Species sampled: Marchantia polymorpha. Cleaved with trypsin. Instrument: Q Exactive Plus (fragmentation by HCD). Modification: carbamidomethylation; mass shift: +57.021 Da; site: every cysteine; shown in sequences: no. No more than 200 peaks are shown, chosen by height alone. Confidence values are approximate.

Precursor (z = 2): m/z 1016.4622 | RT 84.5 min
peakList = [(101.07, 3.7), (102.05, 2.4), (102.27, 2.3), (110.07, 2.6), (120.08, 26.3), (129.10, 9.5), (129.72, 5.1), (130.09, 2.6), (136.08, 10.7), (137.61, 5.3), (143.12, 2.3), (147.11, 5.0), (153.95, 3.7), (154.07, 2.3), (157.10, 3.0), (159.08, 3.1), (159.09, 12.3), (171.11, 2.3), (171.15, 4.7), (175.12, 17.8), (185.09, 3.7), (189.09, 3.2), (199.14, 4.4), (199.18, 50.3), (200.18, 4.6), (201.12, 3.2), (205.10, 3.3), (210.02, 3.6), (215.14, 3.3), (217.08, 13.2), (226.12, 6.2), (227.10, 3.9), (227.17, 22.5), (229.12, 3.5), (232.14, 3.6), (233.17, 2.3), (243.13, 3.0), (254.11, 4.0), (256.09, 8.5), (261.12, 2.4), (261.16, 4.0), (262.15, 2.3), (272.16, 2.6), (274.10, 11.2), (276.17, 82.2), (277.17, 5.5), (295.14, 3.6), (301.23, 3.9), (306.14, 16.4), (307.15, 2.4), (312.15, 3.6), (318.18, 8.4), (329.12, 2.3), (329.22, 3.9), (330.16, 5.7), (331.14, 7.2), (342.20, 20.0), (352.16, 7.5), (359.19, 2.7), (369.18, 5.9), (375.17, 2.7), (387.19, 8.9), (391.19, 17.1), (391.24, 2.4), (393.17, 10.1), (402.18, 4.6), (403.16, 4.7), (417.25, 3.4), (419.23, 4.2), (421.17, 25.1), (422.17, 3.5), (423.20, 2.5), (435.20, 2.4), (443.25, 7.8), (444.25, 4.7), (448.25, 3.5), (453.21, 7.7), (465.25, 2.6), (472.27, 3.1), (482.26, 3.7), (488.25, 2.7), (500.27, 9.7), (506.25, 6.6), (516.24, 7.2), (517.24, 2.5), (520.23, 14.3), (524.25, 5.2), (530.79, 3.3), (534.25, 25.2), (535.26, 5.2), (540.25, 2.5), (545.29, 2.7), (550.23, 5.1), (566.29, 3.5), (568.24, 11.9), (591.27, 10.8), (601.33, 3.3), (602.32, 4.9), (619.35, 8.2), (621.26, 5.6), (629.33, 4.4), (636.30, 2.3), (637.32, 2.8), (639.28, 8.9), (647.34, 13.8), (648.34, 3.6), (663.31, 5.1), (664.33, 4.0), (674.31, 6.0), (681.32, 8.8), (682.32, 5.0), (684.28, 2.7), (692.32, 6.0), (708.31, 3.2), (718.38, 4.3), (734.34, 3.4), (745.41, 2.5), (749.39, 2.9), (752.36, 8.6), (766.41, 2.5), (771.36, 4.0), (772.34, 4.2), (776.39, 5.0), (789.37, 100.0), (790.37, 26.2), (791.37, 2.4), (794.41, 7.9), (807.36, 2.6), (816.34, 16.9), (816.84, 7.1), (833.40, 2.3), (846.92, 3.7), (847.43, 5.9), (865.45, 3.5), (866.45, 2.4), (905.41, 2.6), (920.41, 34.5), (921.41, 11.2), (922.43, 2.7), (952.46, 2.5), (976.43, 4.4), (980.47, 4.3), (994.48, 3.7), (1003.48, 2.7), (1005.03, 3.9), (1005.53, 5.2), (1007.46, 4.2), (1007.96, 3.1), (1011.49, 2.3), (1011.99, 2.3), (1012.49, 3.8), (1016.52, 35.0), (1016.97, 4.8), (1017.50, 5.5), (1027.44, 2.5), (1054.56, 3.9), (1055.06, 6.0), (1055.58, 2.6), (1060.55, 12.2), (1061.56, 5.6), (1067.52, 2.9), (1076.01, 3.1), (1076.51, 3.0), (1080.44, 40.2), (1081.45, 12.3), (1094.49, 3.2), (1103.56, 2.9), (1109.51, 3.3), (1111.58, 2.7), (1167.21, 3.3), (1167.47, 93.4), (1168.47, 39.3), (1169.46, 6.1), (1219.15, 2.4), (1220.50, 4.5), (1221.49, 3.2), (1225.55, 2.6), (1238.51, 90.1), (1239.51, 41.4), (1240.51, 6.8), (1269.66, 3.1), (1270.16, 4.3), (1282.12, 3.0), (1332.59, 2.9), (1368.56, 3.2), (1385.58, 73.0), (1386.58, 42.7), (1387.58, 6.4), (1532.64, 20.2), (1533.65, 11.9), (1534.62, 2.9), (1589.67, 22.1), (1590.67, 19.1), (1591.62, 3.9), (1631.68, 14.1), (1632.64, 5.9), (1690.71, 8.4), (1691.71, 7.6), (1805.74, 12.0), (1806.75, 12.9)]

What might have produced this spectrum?
IIDTGFFASCMPTAEDTR 99%

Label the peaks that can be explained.
102.05 E immonium, 120.08 F immonium, 159.08 int TG, 175.12 y1, 189.09 int DT-CO, 199.18 a2, 200.18 a2 iso1, 201.12 int ID-CO, 205.10 int GF, 217.08 int DT, 227.17 b2, 229.12 int ID, 256.09 int DTG-H2O, 274.10 int DTG, 276.17 y2, 277.17 y2 iso1, 295.14 int FF, 306.14 int TGF, 307.15 int TGF iso1, 312.15 int IDT-H2O, 330.16 int IDT, 342.20 b3, 352.16 int GFF, 387.19 int IDTG, 391.19 y3, 421.17 int DTGF, 422.17 int DTGF iso1, 423.20 int GFFA, 443.25 b4, 444.25 b4 iso1, 453.21 int TGFF, 472.27 a5, 482.26 b5-H2O, 500.27 b5, 520.23 y4, 591.27 y5, 619.35 a6, 629.33 b6-H2O, 647.34 b6, 648.34 b6 iso1, 674.31 y6-H2O, 684.28 y12-H2O^2, 692.32 y6, 766.41 a7, 771.36 y7-H2O, 772.34 y7-NH3, 776.39 b7-H2O, 789.37 y7, 790.37 y7 iso1, 791.37 y7 iso2, 794.41 b7, 847.43 b8-H2O, 865.45 b8, 866.45 b8 iso1, 920.41 y8, 921.41 y8 iso1, 922.43 y8 iso2, 1007.46 prec-H2O^2, 1007.96 prec-H2O^2 iso1, 1080.44 y9, 1081.45 y9 iso1, 1094.49 b10-H2O, 1167.47 y10, 1168.47 y10 iso1, 1220.50 y11-H2O, 1221.49 y11-NH3, 1238.51 y11, 1239.51 y11 iso1, 1240.51 y11 iso2, 1368.56 y12-NH3, 1385.58 y12, 1386.58 y12 iso1, 1387.58 y12 iso2, 1532.64 y13, 1533.65 y13 iso1, 1589.67 y14, 1590.67 y14 iso1, 1690.71 y15, 1691.71 y15 iso1, 1805.74 y16, 1806.75 y16 iso1

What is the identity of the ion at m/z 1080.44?
The peak at m/z 1080.44 is assigned to y9, which represents the last 9 residues (CMPTAEDTR), charge 1+.

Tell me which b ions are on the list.
b2, b3, b4, b5, b6, b7 and b8.